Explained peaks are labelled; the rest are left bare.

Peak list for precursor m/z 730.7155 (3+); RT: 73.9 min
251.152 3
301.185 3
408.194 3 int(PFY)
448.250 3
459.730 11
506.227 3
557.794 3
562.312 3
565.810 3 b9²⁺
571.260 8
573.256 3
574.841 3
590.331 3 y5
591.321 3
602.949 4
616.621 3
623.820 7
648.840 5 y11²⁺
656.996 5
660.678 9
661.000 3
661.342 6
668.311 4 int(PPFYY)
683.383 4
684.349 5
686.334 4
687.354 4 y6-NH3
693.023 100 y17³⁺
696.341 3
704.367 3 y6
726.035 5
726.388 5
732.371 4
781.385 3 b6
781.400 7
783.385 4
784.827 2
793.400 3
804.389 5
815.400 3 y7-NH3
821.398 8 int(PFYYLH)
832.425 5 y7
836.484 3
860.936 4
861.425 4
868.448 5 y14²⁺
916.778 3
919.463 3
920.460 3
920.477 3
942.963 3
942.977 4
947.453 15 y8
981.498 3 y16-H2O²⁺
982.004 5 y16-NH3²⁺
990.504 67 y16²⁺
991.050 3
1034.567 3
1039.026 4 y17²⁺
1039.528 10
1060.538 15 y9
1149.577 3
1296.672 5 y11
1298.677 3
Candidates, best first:
* IPPFYYLHVLDQNTNVTR (50%)
* IPPFYYIHVLDQNTNVTR (50%)
Precursor neutral mass: 2189.125 Da

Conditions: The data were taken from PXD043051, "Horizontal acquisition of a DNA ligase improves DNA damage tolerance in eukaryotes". The sample was prepared from Adineta vaga. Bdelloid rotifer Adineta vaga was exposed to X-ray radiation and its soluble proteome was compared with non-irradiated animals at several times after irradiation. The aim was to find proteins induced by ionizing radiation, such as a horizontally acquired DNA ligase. The sample: material: whole animal soluble protein extract. Digestion was done with trypsin. The instrument used was timsTOF Pro.